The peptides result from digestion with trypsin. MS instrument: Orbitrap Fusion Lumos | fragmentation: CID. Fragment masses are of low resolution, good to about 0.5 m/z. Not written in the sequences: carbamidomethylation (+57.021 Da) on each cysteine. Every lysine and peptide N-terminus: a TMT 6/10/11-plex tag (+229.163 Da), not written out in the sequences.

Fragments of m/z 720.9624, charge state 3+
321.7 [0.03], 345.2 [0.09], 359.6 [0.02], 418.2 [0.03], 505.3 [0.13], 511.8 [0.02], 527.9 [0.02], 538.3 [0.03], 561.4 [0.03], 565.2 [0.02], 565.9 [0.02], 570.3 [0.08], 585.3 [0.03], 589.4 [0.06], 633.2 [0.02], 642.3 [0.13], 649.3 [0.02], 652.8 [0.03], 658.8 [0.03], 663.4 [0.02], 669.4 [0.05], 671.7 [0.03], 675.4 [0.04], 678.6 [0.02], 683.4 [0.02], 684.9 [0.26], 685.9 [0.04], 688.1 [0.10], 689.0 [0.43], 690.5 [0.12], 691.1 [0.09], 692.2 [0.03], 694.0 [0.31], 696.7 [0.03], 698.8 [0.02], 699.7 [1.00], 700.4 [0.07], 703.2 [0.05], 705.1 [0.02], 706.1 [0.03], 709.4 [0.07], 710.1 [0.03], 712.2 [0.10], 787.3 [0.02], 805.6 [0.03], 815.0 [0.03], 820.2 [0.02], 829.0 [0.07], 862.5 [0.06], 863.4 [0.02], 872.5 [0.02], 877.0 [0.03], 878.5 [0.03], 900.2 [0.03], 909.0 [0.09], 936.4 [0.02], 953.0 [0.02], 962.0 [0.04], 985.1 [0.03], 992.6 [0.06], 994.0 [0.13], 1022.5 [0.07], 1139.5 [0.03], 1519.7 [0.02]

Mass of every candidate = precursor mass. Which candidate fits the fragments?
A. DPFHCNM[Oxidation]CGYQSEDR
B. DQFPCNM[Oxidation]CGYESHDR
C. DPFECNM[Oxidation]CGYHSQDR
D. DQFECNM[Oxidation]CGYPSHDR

Best fit: C

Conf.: very high, 99%
Labelled peaks: 994.0 = b14++; 642.3 = y5; 505.3 = y4; 690.5 = a4; 909.0 = y14++; 345.2 = b1; 570.3 = b7++; 1022.5 = y8; 700.4 = b4-H2O; 829.0 = b11++; 862.5 = y7; 992.6 = b6; 589.4 = b3; 321.7 = y5++; 805.6 = y6; 878.5 = b5; 1139.5 = b7; 585.3 = y9++; 418.2 = y3; 1519.7 = b10; 872.5 = b12++; 511.8 = y8++; 936.4 = b13++